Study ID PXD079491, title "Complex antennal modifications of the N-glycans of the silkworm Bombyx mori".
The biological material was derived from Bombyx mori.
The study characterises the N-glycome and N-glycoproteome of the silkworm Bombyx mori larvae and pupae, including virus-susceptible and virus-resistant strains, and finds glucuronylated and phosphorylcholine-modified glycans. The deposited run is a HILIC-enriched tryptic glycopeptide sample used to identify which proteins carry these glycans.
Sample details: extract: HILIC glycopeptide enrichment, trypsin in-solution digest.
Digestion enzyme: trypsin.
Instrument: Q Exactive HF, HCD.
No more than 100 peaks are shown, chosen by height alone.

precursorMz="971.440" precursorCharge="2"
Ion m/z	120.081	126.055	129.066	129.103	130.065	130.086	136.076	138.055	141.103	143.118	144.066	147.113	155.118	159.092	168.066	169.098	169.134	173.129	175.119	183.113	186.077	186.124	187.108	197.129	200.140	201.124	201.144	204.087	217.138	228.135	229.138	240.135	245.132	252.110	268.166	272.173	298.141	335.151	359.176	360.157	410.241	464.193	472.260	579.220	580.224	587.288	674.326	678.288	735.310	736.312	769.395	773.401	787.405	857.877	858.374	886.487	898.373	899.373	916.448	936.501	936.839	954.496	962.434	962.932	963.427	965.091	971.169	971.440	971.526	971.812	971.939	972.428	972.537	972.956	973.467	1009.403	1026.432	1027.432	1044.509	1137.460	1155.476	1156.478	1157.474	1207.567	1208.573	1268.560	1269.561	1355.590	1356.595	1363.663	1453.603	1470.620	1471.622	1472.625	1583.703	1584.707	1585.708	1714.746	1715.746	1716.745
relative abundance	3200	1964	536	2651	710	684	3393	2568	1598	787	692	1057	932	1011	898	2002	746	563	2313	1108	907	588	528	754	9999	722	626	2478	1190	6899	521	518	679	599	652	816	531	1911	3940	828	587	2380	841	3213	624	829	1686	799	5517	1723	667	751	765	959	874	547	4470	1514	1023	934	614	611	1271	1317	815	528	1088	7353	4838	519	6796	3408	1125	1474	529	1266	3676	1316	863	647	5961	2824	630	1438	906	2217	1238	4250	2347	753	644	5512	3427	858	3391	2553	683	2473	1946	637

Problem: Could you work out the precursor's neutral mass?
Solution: From (m/z − 1.00728) × 2 we get 1940.865 Da.

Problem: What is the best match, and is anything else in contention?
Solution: NIMLDSLEQYGVDEC[+57.0215]R, almost certain

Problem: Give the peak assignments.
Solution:
m/z 136.08: immonium Y
m/z 173.13: int SL-28
m/z 175.12: y1
m/z 183.11: int SL-18
m/z 200.14: a2
m/z 201.12: int SL
m/z 201.14: a2+i
m/z 217.14: int IM-28
m/z 228.14: b2
m/z 229.14: b2+i
m/z 245.13: int IM
m/z 335.15: y2
m/z 359.18: b3
m/z 360.16: int MLD
m/z 464.19: y3
m/z 472.26: b4
m/z 579.22: y4
m/z 580.22: y4+i
m/z 587.29: b5
m/z 674.33: b6
m/z 678.29: y5
m/z 735.31: y6
m/z 736.31: y6+i
m/z 769.40: b7-18
m/z 787.41: b7
m/z 857.88: y14(2+)
m/z 858.37: y14(2+)+i
m/z 898.37: y7
m/z 899.37: y7+i
m/z 916.45: b8
m/z 962.43: p-18(2+)
m/z 962.93: p-18(2+)+i
m/z 963.43: p-18(2+)+2i
m/z 971.44: p(2+)
m/z 971.94: p(2+)+i
m/z 1009.40: y8-17
m/z 1026.43: y8
m/z 1027.43: y8+i
m/z 1044.51: b9
m/z 1137.46: y9-18
m/z 1155.48: y9
m/z 1156.48: y9+i
m/z 1157.47: y9+2i
m/z 1207.57: b10
m/z 1208.57: b10+i
m/z 1268.56: y10
m/z 1269.56: y10+i
m/z 1355.59: y11
m/z 1356.60: y11+i
m/z 1363.66: b12
m/z 1453.60: y12-17
m/z 1470.62: y12
m/z 1471.62: y12+i
m/z 1472.63: y12+2i
m/z 1583.70: y13
m/z 1584.71: y13+i
m/z 1585.71: y13+2i
m/z 1714.75: y14
m/z 1715.75: y14+i
m/z 1716.75: y14+2i

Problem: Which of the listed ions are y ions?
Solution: y1, y2, y3, y4, y5, y6, y7, y8, y9, y10, y11, y12, y13 and y14.

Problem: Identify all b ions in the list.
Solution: b2, b3, b4, b5, b6, b7, b8, b9, b10 and b12.

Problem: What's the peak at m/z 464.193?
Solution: The ion at m/z 464.193 is y3, corresponding to the last 3 residues (ECR), charge 1+.